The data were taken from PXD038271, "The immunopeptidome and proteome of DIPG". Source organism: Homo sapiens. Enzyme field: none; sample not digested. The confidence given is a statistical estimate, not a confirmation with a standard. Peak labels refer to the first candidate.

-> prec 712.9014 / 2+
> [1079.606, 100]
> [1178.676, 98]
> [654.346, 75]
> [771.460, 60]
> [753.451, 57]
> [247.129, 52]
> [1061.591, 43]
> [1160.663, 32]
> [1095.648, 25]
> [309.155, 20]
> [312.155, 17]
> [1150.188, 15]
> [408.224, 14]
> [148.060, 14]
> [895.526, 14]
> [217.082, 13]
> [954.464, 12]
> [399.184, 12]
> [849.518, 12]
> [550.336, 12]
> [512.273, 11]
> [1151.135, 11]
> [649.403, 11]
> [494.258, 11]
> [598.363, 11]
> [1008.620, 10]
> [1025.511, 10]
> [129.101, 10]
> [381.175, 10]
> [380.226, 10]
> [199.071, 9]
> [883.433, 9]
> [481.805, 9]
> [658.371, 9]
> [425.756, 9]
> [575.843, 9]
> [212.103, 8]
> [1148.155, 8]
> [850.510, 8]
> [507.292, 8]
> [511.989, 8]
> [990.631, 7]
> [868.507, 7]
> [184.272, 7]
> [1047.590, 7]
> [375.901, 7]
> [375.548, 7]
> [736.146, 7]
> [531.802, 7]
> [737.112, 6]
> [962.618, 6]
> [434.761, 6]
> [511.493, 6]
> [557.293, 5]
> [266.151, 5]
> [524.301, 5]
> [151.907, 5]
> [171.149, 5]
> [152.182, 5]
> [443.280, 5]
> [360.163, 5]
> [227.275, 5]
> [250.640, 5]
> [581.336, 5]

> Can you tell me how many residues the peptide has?
Number of residues: 13.

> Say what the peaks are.
y(1) 148.060; y(2) 247.129; y(5) 557.293; y(6) 654.346; y(8) 895.526; y(10) 1095.648; b(2) 217.082; b(6) 658.371; b(7) 771.460; b(8) 868.507; b(8)^2+ 434.761; b(10) 1079.606; b(11) 1178.676; b(2)-H2O 199.071; b(3)-H2O 312.155; b(4)-H2O 399.184; b(5)-H2O 512.273; b(7)-H2O 753.451; b(8)-H2O 850.510; b(8)-H2O^2+ 425.756; b(10)-H2O 1061.591; b(11)-H2O 1160.663; b(11)-NH3^2+ 581.336; int(PN) 212.103; int(PPN) 309.155; int(PPNV) 408.224; int(PPNVV) 507.292

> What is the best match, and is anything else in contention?
ESLSLKLPPNVVE, probability 0.99

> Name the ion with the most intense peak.
The ion b(10) gives the peak at m/z 1079.606; it corresponds to the first 10 residues (ESLSLKLPPN), charge 1+.

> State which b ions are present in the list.
b2, b6, b7, b8, b10 and b11.

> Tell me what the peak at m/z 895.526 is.
The signal at m/z 895.526 is annotated y(8): the last 8 residues (KLPPNVVE), charge 1+.